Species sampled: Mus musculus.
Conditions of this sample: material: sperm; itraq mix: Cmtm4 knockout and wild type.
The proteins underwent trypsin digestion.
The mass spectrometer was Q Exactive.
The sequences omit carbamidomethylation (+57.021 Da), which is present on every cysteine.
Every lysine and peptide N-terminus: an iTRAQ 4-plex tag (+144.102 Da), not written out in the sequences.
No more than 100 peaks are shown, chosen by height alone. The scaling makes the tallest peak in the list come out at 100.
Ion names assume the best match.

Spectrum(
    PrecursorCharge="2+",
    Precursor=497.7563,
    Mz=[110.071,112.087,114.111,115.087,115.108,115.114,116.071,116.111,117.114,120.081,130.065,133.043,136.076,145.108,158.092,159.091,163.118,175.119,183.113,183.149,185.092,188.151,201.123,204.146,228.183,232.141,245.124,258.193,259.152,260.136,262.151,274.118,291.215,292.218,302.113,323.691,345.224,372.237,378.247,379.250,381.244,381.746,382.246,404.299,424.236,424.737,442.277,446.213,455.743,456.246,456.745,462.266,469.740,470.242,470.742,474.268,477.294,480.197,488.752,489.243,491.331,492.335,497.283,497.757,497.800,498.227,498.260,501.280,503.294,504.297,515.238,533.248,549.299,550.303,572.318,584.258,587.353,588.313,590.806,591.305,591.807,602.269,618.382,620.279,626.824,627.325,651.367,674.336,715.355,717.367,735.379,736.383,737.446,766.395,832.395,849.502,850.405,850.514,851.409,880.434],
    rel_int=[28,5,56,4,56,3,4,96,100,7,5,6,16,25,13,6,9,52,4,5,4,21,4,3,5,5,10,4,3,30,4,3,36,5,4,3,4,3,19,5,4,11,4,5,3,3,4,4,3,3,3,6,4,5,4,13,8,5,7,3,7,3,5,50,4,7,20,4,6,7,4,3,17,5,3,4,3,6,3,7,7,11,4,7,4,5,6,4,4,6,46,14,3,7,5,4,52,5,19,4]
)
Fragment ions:
ion	m/z
y1+	175.119
y2+	262.151
y4+	462.266
y5+	549.299
y6+	735.379
b1+	260.136
b2+	446.213
b3+	533.248
b4+	620.279
y1-NH3+	158.092
y2-NH3+	245.124
y6-H2O+	717.367
b3-H2O+	515.238
b4-H2O+	602.269
b5-H2O+	715.355
a1+	232.141
p-H2O++	488.752
p-NH3++	489.243
p++	497.757
Imm-R-NH3	112.087
Imm-W	159.091
cleaved tag	145.108
reporter	114.111
reporter	115.108
reporter	115.114
reporter	116.111
reporter	117.114
p++ M+1	498.260
y5+ M+1	550.303
y6+ M+1	736.383
Peptide candidates:
* DWSSLSR, probability 99%
Calculated mass: 993.5001 Da
Mass error: -2.1 ppm
Matched intensity: 57%
Bond coverage: 6 of 6
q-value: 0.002
Observed mass: 993.498 Da
Cleavage: one end was not made by the enzyme
Residues the ladder does not order: none